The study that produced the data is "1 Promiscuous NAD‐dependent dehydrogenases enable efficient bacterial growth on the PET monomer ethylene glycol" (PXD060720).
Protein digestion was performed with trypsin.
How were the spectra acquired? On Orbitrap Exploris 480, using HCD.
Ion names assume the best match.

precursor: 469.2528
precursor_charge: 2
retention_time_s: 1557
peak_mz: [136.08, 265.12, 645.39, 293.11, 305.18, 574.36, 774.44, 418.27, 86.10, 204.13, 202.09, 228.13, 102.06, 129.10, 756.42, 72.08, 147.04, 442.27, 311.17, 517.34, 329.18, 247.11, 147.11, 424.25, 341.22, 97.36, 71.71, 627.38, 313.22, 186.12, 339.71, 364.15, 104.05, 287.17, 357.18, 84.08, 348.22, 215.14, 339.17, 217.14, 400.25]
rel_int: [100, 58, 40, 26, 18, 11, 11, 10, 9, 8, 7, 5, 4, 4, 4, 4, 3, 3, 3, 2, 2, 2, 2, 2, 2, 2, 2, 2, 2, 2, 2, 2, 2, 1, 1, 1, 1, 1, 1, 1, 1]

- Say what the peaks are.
  72.08 is immonium V, 84.08 is immonium K-NH3, 86.10 is immonium L/I, 102.06 is immonium E, 129.10 is y1-H2O, 136.08 is immonium Y, 147.11 is y1, 186.12 is y2-H2O, 204.13 is y2, 215.14 is int LT, 228.13 is int AGV, 265.12 is a2, 287.17 is y3-H2O, 293.11 is b2, 305.18 is y3, 341.22 is int AGVL, 357.18 is int EAGV, 364.15 is b3, 400.25 is y4-H2O, 418.27 is y4, 517.34 is y5, 574.36 is y6, 627.38 is y7-H2O, 645.39 is y7, 756.42 is y8-H2O, 774.44 is y8

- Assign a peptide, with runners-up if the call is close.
  YEAGVLTGK
Certainty: confident

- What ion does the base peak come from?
  m/z 136.08: immonium Y, the immonium ion of tyrosine.

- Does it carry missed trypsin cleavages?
  Missed sites: 0.

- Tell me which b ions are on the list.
  b2 and b3.